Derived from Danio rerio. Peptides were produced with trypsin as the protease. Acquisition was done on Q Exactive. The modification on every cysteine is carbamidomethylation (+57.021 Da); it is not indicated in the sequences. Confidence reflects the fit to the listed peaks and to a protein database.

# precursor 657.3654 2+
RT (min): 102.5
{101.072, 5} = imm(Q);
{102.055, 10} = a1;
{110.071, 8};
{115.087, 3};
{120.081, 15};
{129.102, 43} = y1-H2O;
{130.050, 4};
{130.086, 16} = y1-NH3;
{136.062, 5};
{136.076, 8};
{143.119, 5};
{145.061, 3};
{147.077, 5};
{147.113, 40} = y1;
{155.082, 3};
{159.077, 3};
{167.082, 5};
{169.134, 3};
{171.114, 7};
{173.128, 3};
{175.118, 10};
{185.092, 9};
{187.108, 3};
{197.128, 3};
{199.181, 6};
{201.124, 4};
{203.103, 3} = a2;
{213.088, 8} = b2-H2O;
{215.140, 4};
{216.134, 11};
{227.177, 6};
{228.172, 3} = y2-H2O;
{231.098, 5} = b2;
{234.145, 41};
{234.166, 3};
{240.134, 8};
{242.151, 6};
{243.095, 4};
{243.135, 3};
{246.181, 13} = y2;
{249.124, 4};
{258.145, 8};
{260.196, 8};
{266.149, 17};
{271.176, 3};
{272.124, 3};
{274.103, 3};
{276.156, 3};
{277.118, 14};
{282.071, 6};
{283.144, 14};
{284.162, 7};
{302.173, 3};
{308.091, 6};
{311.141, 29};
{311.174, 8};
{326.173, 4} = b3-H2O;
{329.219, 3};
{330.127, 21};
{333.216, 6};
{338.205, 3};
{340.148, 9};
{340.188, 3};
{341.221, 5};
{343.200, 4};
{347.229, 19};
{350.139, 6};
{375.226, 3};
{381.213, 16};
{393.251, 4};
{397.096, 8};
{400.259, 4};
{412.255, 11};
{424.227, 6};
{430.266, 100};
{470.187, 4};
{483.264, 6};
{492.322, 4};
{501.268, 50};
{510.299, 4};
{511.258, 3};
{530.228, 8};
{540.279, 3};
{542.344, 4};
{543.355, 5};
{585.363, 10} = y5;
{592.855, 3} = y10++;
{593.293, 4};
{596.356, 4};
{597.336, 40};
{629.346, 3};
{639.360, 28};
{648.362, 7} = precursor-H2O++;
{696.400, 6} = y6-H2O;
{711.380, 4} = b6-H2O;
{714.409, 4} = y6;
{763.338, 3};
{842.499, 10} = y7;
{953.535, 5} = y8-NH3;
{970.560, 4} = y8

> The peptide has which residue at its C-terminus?
K, that is, lysine.

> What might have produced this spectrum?
* ETLQKEPELVK [90%]

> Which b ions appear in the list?
b2.

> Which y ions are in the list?
y1, y2, y5, y6, y7, y8 and y10.

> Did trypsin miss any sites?
1 altogether: after K5.